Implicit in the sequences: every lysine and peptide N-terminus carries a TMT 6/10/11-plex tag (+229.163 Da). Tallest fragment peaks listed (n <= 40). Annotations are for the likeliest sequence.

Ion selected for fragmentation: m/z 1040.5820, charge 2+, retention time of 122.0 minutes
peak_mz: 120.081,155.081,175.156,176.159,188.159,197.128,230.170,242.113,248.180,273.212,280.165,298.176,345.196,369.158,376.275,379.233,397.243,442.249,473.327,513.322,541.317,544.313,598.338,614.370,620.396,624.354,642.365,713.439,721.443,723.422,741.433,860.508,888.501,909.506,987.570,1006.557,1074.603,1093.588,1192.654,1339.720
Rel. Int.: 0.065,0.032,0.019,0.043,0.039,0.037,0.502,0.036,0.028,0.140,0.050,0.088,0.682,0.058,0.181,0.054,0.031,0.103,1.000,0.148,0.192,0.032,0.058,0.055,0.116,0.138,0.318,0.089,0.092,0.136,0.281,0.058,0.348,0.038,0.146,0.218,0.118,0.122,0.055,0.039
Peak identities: 120.081 imm(F) | 155.081 int(PG) | 197.128 int(PV) | 230.170 tag ion | 242.113 int(SPG) | 280.165 int(PVT-H2O) | 298.176 int(PVT) | 345.196 b1 | 376.275 y1 | 397.243 int(PVTV) | 442.249 b2 | 473.327 y2 | 513.322 a3 | 541.317 b3 | 544.313 int(PVTVF) | 614.370 a4 | 620.396 y3 | 624.354 b4-H2O | 642.365 b4 | 713.439 a5 | 721.443 y4 | 723.422 b5-H2O | 741.433 b5 | 860.508 a6 | 888.501 b6 | 909.506 y6 | 987.570 b7 | 1006.557 y7 | 1074.603 b8 | 1093.588 y8 | 1192.654 y9 | 1339.720 y10
Possible peptides:
#1 DPVTVFVSPGMTFPK 99%
Modifications: only the fixed ones
Formula: C92[13C]8H156N18[15N]2O25S
Theoretical neutral mass: 2079.1480 Da
Bond coverage: 13 of 14
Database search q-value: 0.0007
Order not fixed by the main ion series: G10-M11

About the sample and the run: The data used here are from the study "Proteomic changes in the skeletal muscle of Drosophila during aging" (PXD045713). The sample was taken from Drosophila melanogaster. Sample conditions: run type: fraction series; strain: w1118; material: thorax (skeletal muscle), male; mixed conditions: age 1 week and 8 weeks; fraction: 7. Proteolysis was carried out with trypsin. Spectra were recorded on Orbitrap Fusion using HCD fragmentation.